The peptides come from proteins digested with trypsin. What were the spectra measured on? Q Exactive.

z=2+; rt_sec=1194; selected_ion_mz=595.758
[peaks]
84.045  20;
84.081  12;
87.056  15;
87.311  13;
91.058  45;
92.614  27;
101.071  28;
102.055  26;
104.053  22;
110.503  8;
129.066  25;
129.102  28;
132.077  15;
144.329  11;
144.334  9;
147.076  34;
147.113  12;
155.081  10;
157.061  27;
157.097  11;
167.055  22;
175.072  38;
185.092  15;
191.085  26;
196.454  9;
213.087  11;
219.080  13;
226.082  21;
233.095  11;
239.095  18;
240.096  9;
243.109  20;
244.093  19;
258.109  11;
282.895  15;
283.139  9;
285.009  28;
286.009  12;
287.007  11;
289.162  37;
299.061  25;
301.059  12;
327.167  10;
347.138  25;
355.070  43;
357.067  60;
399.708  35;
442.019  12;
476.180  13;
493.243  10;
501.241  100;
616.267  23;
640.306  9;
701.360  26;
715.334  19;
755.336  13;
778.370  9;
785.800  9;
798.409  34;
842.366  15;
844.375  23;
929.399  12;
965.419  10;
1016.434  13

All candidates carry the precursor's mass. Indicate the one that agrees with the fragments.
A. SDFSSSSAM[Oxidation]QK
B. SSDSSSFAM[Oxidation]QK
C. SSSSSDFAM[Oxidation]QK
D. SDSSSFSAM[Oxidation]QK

Which one? C, SSSSSDFAM[Oxidation]QK. Per candidate, the matched b and y ions number 2 for A, 5 for B, 8 for C and 2 for D.

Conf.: 90%
Assigned peaks: Q-NH3 immonium 84.05; K-NH3 immonium 84.08; Q immonium 101.07; M immonium 104.05; y(1)-H2O 129.10; a(2) 147.08; y(1) 147.11; b(2)-H2O 157.06; b(2) 175.07; b(3)-H2O 244.09; y(4) 493.24; y(5) 640.31; y(6) 755.34; y(7)-CH4SO 778.37; y(7) 842.37; y(8) 929.40; y(9) 1016.43